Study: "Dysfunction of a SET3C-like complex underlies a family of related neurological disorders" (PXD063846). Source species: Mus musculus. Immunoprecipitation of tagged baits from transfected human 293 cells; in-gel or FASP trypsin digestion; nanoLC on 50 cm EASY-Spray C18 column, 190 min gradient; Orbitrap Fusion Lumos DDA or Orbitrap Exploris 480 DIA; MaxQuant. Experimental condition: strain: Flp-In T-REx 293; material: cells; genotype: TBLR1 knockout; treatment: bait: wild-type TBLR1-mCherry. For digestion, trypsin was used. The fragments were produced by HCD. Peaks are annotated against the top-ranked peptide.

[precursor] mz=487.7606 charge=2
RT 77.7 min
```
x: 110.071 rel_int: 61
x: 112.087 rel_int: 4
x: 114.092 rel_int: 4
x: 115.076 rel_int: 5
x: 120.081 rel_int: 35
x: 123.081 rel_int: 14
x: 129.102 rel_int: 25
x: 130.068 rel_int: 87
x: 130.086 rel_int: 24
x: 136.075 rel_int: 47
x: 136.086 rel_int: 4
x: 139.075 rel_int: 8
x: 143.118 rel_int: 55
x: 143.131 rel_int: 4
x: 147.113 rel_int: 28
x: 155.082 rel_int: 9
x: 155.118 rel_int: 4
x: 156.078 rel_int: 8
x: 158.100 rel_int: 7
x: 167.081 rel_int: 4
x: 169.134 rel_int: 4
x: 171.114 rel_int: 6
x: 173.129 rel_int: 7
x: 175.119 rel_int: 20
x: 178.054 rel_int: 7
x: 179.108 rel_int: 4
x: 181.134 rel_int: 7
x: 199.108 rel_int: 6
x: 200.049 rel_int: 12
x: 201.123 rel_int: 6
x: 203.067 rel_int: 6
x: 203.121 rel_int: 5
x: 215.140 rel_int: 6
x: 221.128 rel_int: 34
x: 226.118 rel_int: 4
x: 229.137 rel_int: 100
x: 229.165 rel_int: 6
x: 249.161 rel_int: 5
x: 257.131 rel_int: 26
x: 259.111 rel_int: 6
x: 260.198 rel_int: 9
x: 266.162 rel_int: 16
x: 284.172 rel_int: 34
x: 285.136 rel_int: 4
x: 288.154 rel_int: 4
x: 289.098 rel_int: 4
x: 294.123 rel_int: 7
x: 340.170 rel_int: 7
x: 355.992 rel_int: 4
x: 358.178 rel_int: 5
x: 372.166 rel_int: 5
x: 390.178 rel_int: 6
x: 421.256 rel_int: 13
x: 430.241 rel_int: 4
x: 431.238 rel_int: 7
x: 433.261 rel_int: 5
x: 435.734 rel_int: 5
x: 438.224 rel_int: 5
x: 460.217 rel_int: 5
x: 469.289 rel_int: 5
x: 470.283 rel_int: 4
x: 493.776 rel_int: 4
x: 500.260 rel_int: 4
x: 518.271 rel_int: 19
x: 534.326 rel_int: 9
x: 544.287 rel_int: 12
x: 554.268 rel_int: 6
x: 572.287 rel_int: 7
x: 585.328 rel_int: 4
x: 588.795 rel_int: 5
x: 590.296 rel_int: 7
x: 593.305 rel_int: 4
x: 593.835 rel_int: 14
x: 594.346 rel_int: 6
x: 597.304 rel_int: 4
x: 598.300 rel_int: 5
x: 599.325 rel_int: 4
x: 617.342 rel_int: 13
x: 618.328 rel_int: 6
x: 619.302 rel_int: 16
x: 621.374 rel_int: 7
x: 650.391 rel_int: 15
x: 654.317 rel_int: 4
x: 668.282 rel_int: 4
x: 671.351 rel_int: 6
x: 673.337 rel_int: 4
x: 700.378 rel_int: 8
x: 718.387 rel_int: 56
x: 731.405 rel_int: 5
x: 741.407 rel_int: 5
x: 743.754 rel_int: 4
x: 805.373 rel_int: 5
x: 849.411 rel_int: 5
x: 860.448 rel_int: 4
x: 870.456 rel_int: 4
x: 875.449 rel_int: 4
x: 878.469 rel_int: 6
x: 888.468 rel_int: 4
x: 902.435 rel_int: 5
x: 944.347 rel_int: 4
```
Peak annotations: none
Matches: not identified
Neutral mass: 973.507 Da